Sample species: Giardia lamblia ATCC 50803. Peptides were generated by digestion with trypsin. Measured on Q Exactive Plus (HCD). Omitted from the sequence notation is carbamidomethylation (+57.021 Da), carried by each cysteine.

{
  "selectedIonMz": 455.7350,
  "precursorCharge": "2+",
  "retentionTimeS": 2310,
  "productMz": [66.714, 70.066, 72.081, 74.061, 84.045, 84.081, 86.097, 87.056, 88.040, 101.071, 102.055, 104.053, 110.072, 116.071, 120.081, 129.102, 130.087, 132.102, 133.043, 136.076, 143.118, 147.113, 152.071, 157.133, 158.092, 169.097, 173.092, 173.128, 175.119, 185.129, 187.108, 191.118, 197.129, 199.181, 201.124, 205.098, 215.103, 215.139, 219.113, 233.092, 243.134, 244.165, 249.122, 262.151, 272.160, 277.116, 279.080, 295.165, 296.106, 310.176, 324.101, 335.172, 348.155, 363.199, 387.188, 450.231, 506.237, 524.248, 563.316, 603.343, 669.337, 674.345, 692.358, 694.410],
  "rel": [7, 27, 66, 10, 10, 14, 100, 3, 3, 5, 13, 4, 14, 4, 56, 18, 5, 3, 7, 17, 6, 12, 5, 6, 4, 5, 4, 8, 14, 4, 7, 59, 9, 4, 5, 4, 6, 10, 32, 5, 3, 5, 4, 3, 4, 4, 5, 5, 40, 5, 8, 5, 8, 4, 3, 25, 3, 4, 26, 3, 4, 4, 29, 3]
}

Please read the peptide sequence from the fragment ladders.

The precursor, m/z 455.7350 with charge state 2+, has neutral mass 909.455 Da.

Series: y; read from: C-terminus; start: water plus a proton (19.018):
y1 175.119: +156.101 = R
y2 262.151: +87.032 = S
y3 363.199: +101.048 = T
y4 450.231: +87.032 = S
y5 563.316: +113.085 = L/I
y6 692.358: +129.042 = E
What remains between the final y ion and the whole peptide (MH+)? 218.10 = a gap that could be A + F

b series (read from the N-terminus; start 1.007, a proton):
b2 219.113: +218.106 = a gap that could be A + F
b3 348.155: +129.042 = E

These singly charged ions give only part of the sequence: [218.106]ELSTSR. L stands for leucine or isoleucine, which have the same mass.

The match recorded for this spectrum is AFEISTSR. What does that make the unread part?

218.106 Da is AF, whose residues add up to 218.106.
Whole peptide: calculated 909.456 Da, measured 909.455.

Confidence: 99%
Peak identities: 74.061 imm T | 84.045 imm E-H2O | 86.097 imm L/I | 102.055 imm E | 120.081 imm F | 158.092 y1-NH3 | 173.128 int. IS-CO | 175.119 y1 | 191.118 a2 | 201.124 int. IS | 215.139 int. EI-CO | 219.113 b2 | 243.134 int. EI | 249.122 int. FE-CO | 262.151 y2 | 277.116 int. FE | 348.155 b3 | 363.199 y3 | 450.231 y4 | 563.316 y5 | 674.345 y6-H2O | 692.358 y6